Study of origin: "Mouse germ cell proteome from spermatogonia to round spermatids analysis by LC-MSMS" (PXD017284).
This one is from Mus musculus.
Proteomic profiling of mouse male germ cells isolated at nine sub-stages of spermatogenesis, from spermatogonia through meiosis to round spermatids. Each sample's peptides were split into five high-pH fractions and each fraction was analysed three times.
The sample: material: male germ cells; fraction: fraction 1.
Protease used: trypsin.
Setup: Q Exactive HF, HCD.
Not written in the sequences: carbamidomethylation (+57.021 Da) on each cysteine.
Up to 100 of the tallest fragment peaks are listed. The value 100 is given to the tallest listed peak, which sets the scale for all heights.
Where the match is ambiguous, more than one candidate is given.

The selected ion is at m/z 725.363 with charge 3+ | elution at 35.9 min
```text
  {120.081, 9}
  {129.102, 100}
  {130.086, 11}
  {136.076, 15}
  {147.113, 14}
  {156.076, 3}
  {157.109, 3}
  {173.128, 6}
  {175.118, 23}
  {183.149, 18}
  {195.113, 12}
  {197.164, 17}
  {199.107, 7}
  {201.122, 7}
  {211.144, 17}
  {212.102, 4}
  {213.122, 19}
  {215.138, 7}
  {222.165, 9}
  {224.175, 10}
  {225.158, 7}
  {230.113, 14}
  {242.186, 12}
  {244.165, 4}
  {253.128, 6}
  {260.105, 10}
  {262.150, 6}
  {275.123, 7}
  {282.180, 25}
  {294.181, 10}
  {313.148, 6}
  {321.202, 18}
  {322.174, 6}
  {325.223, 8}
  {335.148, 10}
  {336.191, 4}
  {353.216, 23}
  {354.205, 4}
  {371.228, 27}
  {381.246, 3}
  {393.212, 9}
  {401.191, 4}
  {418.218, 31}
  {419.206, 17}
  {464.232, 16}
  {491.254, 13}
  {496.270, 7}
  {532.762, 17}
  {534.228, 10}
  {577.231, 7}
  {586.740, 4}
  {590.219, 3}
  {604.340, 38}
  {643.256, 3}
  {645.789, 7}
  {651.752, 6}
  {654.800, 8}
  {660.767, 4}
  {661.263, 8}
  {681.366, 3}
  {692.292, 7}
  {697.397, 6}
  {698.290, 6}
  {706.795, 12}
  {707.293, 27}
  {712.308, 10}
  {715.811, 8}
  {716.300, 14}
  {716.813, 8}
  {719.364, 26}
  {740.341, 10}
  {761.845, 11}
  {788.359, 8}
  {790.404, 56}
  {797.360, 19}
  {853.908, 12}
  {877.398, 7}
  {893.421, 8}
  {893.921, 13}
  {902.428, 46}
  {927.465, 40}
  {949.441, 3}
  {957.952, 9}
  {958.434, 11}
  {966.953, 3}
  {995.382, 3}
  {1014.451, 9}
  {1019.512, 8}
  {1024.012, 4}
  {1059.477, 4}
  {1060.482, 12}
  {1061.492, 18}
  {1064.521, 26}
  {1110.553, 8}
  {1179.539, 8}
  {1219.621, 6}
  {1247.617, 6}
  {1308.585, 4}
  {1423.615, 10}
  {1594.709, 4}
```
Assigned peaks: 175.12: y1 +R, 262.15: y2 +S, 491.25: y4 +TQ, 604.34: y5 +L, 719.36: y6 +D, 790.40: y7 +A, 927.47: y8 +H, 464.23: y8++, 1064.52: y9 +H, 532.76: y9++, 1179.54: y10 +D, 1308.59: y11 +E, 654.80: y11++, 1423.62: y12 +D, 712.31: y12++, 761.85: y13++ +V, 797.36: y14++ +A, 853.91: y15++ +L, 902.43: y16++ +P, 966.95: y17++ +E, 242.19: b2 +KL, 371.23: b3 +E, 1110.55: b10, 1247.62: b11 +H, 157.11: y1-H2O, 645.79: y11-H2O++, 788.36: y14-H2O++, 893.42: y16-H2O++, 893.92: y16-NH3++, 957.95: y17-H2O++, 958.43: y17-NH3++, 224.18: b2-H2O, 225.16: b2-NH3, 353.22: b3-H2O, 354.21: b3-NH3, 282.18: b5-H2O++, 1219.62: a11, 183.15: int(PL-CO), 211.14: int(PL), 212.10: int(TQ-H2O), 215.14: int(LT), 230.11: int(TQ), 275.12: int(HH), 381.25: int(PLAV)
Top candidate: KLEPLAVDEDHHADLTQSR, near certain, 99%
Molecular formula: C92H148N28O33
Bond coverage: 16 of 18
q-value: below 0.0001
Protein match: Deoxyhypusine synthase (Dhps, Q3TXU5)
Protein positions: 73-91
Protein's organism: Mus musculus
Observed mass: 2173.067 Da